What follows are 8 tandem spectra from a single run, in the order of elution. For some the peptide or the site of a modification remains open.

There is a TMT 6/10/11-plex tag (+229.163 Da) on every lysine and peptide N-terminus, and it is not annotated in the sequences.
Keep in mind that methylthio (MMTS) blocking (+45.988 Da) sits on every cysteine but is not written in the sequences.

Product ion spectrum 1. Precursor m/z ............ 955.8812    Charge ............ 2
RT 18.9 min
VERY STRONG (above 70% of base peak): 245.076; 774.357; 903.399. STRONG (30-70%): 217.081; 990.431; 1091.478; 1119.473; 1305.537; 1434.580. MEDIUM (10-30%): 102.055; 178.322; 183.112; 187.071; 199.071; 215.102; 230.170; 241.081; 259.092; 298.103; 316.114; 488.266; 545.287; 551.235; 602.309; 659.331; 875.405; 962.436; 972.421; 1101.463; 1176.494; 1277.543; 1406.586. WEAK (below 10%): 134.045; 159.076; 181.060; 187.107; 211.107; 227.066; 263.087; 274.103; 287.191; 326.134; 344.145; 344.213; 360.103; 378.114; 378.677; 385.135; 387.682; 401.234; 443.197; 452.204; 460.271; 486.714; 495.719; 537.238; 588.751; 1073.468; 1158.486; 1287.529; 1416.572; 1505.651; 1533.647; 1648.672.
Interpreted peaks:
  134.045 y1+
  263.087 y2+
  378.114 y3+
  287.191 b1+
  344.213 b2+
  401.234 b3+
  488.266 b4+
  545.287 b5+
  602.309 b6+
  659.331 b7+
  774.357 b8+
  903.399 b9+
  990.431 b10+
  1119.473 b11+
  1176.494 b12+
  1305.537 b13+
  1434.580 b14+
  1533.647 b15+
  1648.672 b16+
  245.076 y2-H2O+
  360.103 y3-H2O+
  972.421 b10-H2O+
  1101.463 b11-H2O+
  1158.486 b12-H2O+
  1287.529 b13-H2O+
  1416.572 b14-H2O+
  460.271 a4+
  875.405 a9+
  962.436 a10+
  1091.478 a11+
  1277.543 a13+
  1406.586 a14+
  1505.651 a15+
  159.076 internal EG-CO
  187.071 internal EG
  187.107 internal VD-CO
  199.071 internal ES-H2O
  215.102 internal VD
  217.081 internal ES
  241.081 internal EE-H2O
  259.092 internal EE
  274.103 internal SEG
  298.103 internal EGE-H2O
  316.114 internal EGE
  326.134 internal EVD-H2O
  344.145 internal EVD
  102.055 E immonium
  230.170 whole tag
Sequence: GGGSGGGDESEGEEVDED - 99%
Molecular formula: C70[13C]4H112N19[15N]O39
Bond coverage: 17 of 17
Protein match: Transcriptional regulator protein Pur-beta (Purb, O35295)

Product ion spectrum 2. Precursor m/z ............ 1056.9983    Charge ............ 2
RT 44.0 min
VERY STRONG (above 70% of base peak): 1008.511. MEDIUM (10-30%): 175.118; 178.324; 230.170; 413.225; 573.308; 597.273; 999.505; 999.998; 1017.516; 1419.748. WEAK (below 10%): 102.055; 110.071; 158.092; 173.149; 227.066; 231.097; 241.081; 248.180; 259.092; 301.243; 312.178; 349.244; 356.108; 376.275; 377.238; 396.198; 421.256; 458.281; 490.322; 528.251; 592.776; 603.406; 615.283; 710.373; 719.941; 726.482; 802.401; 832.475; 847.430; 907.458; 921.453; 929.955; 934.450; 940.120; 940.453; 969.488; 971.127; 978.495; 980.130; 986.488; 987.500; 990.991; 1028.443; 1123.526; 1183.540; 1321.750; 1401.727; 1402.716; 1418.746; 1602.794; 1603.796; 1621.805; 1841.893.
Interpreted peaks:
  175.118 y1+
  312.178 y2+
  413.225 y3+
  528.251 y4+
  377.238 b1+
  490.322 b2+
  603.406 b3+
  832.475 b5+
  1418.746 b10+
  158.092 y1-NH3+
  396.198 y3-NH3+
  597.273 y5-H3PO4+
  1183.540 y10-H3PO4+
  1401.727 b10-NH3+
  1602.794 b12-H3PO4+
  349.244 a1+
  102.055 E immonium
  110.071 H immonium
  230.170 whole tag
Sequence: FIINDREVSDS[Phospho]DTHR - 95%
Molecular formula: C83[13C]4H139N25[15N]O33P
Bond coverage: 9 of 14
Protein match: Myomesin 2 (Myom2, Q14BI5)

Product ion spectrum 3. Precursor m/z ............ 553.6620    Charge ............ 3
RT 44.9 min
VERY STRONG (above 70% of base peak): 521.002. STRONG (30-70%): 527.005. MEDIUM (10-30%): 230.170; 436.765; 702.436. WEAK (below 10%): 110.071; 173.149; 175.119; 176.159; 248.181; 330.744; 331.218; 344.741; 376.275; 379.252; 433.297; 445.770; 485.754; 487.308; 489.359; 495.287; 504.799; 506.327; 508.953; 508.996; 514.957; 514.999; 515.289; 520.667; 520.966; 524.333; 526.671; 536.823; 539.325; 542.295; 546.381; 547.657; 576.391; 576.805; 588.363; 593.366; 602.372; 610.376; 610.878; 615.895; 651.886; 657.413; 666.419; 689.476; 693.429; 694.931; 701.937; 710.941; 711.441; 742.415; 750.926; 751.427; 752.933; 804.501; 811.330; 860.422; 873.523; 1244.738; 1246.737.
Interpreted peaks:
  376.275 y1+
  489.359 y2+
  576.391 y3+
  689.476 y4+
  804.501 y5+
  331.218 b1+
  344.741 b2++
  485.754 b4++
  542.295 b5++
  873.523 y6-H3PO4+
  615.895 y7-H3PO4++
  379.252 b3-H3PO4++
  436.765 b4-H3PO4++
  536.823 b6-H3PO4++
  576.805 b6-H2O++
  593.366 b7-H3PO4++
  521.002 precursor-H3PO4+++
  547.657 precursor-H2O+++
  230.170 whole tag
Sequence: TKS[Phospho]DLSLK - 99%
Molecular formula: C62[13C]12H131N13[15N]3O23P
Bond coverage: 7 of 7
Protein match: Two pore calcium channel protein 1 (Tpcn1, Q9EQJ0)

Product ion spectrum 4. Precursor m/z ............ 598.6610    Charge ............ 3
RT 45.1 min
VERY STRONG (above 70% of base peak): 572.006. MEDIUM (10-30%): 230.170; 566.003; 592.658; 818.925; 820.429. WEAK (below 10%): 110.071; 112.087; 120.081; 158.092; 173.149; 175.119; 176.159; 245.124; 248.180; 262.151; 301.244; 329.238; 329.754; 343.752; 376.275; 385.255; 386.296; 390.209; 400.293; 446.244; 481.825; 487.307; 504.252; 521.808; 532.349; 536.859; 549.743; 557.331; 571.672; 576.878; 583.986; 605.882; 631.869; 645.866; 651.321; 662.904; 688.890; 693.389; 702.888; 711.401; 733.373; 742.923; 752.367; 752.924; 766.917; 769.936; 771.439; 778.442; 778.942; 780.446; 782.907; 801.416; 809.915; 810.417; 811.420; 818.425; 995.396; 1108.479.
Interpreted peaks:
  175.119 y1+
  262.151 y2+
  390.209 y3+
  504.252 y4+
  651.321 y5+
  752.367 y6+
  995.396 y7+
  1108.479 y8+
  733.373 y9++
  329.238 b1+
  343.752 b2++
  400.293 b3++
  521.808 b4++
  645.866 b6++
  702.888 b7++
  766.917 b8++
  158.092 y1-NH3+
  245.124 y2-NH3+
  301.244 a1+
  566.003 precursor-H3PO4+++
  592.658 precursor-H2O+++
  112.087 R-NH3 immonium
  120.081 F immonium
  230.170 whole tag
Sequence: VKIY[Phospho]TFNQSR - 99%
Molecular formula: C73[13C]8H131N18[15N]2O23P
Bond coverage: 9 of 9
Protein match: UTP--glucose-1-phosphate uridylyltransferase (Ugp2, Q91ZJ5)

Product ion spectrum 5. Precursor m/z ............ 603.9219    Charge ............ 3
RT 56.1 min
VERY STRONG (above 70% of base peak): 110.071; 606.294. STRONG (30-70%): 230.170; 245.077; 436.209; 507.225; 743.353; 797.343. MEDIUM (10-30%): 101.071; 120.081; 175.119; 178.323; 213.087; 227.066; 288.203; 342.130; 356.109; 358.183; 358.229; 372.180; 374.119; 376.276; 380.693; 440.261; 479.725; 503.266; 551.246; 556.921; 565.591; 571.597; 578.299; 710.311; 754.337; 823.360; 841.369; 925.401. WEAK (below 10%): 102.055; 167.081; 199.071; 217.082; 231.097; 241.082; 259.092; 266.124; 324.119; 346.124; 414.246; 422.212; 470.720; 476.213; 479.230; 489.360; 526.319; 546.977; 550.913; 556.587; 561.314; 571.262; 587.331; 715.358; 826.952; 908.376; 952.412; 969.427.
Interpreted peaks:
  175.119 y1+
  288.203 y2+
  358.229 b1+
  507.225 b2+
  606.294 b3+
  743.353 b4+
  372.180 b4++
  436.209 b5++
  479.725 b6++
  754.337 y6-H3PO4+
  841.369 y7-H3PO4+
  969.427 y8-H3PO4+
  470.720 b6-H2O++
  479.230 a2+
  578.299 a3+
  715.358 a4+
  571.262 precursor-H3PO4+++
  266.124 internal HQ
  101.071 Q immonium
  110.071 H immonium
  120.081 F immonium
  230.170 whole tag
Sequence: QCVHQSCFTS[Phospho]LR - 70% or QCVHQSCFT[Phospho]SLR - 25% or QCVHQS[Phospho]CFTSLR - 5%
The doubt is over which residue is modified.
Protein match: Microfibrillar-associated protein 5 (Mfap5, Q9QZJ6)

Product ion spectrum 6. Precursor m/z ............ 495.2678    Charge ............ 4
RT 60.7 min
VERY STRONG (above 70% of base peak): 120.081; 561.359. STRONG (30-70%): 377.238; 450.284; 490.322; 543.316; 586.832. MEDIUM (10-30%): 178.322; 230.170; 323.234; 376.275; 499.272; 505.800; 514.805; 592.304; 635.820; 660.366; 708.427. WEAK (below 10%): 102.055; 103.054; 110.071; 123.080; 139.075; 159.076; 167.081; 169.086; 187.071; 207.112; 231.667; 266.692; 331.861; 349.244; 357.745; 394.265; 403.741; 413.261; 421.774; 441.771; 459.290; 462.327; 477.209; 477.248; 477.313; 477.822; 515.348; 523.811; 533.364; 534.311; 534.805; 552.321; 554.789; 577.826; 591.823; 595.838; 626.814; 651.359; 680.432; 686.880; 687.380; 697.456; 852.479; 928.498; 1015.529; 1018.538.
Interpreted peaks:
  376.275 y1+
  266.692 y2++
  323.234 y3++
  499.272 y6++
  592.304 y8++
  635.820 y9++
  377.238 b1+
  490.322 b2+
  561.359 b3+
  708.427 b4+
  852.479 b6+
  515.348 y2-NH3+
  357.745 y4-H3PO4++
  421.774 y5-H3PO4++
  450.284 y6-H3PO4++
  514.805 y7-H3PO4++
  554.789 y7-H2O++
  543.316 y8-H3PO4++
  586.832 y9-H3PO4++
  626.814 y9-H2O++
  660.366 y10-H3PO4++
  349.244 a1+
  462.327 a2+
  533.364 a3+
  680.432 a4+
  159.076 internal GE-CO
  187.071 internal GE
  102.055 E immonium
  120.081 F immonium
  230.170 whole tag
Sequence: FIAFSGEGQS[Phospho]LRK - 99%
Molecular formula: C81[13C]8H143N20[15N]2O26P
Bond coverage: 10 of 12
Protein match: Ubiquitin recognition factor in ER-associated degradation protein 1 (Ufd1, P70362)

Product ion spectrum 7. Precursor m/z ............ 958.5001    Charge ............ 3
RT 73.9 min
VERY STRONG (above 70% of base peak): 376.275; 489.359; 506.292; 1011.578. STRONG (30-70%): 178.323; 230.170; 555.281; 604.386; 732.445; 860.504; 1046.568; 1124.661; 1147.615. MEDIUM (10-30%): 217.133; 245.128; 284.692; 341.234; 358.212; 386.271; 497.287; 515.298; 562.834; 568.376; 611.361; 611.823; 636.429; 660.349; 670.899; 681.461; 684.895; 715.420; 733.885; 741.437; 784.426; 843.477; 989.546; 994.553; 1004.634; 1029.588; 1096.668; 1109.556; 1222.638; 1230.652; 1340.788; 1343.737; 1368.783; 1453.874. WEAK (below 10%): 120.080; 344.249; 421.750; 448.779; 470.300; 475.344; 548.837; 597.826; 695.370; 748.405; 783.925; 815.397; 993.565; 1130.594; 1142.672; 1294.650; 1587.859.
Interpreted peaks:
  376.275 y1+
  489.359 y2+
  604.386 y3+
  732.445 y4+
  860.504 y5+
  989.546 y6+
  1046.568 y7+
  1147.615 y8+
  1294.650 y9+
  386.271 b1+
  1109.556 b7+
  555.281 b7++
  1222.638 b8+
  611.823 b8++
  660.349 b9++
  733.885 b10++
  715.420 y4-NH3+
  358.212 y4-NH3++
  843.477 y5-NH3+
  421.750 y5-H2O++
  1130.594 y8-NH3+
  1230.652 y9-CH4SO+
  1343.737 y10-CH4SO+
  695.370 y10-H2O++
  1587.859 y12-CH4SO+
  568.376 b3-H3PO4+
  284.692 b3-H3PO4++
  681.461 b4-H3PO4+
  341.234 b4-H3PO4++
  448.779 b6-H3PO4++
  1011.578 b7-H3PO4+
  506.292 b7-H3PO4++
  1124.661 b8-H3PO4+
  562.834 b8-H3PO4++
  611.361 b9-H3PO4++
  1368.783 b10-H3PO4+
  684.895 b10-H3PO4++
  741.437 b11-H3PO4++
  217.133 internal PF-CO
  245.128 internal PF
  120.080 F immonium
  230.170 whole tag
Sequence: RLS[Phospho]LSQDLPFLM[Oxidation]TGEQQDLK - 99%
Molecular formula: C117[13C]8H208N29[15N]2O41PS
Bond coverage: 14 of 19
Protein match: Isoform 3 of Titin (Ttn, A2ASS6-3)

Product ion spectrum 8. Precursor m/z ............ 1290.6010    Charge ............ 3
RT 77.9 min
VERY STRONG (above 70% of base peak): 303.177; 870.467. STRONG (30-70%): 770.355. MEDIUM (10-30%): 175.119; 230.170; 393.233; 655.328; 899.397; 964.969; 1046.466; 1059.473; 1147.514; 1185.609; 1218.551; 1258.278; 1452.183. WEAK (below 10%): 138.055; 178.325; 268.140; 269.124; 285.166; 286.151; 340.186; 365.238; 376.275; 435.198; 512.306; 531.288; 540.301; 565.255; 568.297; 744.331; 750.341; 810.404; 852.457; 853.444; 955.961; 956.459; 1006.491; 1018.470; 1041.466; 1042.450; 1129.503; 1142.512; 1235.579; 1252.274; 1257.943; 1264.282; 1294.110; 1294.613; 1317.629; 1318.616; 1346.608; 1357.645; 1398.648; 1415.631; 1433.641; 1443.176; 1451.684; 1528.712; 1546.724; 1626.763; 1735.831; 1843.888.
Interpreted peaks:
  175.119 y1+
  303.177 y2+
  531.288 y4+
  870.467 y7+
  1185.609 y10+
  810.404 y13++
  964.969 y16++
  393.233 b1+
  540.301 b2+
  655.328 b3+
  770.355 b4+
  899.397 b5+
  1046.466 b6+
  1147.514 b7+
  1218.551 b8+
  1346.608 b9+
  1433.641 b10+
  1546.724 b11+
  285.166 y2-H2O+
  286.151 y2-NH3+
  852.457 y7-H2O+
  853.444 y7-NH3+
  955.961 y16-H2O++
  956.459 y16-NH3++
  1006.491 y17-H3PO4++
  1317.629 y22-H2O++
  1129.503 b7-H2O+
  1415.631 b10-H2O+
  1528.712 b11-H2O+
  1843.888 b14-H3PO4+
  1294.110 b20-H3PO4++
  1451.684 b23-H3PO4++
  365.238 a1+
  512.306 a2+
  1018.470 a6+
  1318.616 a9+
  1257.943 precursor-H3PO4+++
  340.186 internal PLE
  435.198 internal DRY
  568.297 internal PLELD
  744.331 internal PPDRYD
  230.170 whole tag
  1294.613 b20-H3PO4++ iso1
  1452.183 b23-H3PO4++ iso1
Sequence: YFDDEFTAQSITIT[Phospho]PPDRYDSLDPLELDQR - 95%
Molecular formula: C166[13C]4H255N39[15N]O61P
Bond coverage: 18 of 29
Protein match: RAC-beta serine/threonine-protein kinase (Akt2, Q60823)

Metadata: The origin of the sample is Mus musculus. Experimental condition: strain: C57BL/6J; material: quadriceps muscle; extract: TiO2 phosphopeptide enrichment (acetyl-lysine flow-through); sex: female; mixed groups: young, aged, aged + Corylin, pooled reference. Digestion of the proteins employed trypsin. Acquired on Orbitrap Fusion Lumos.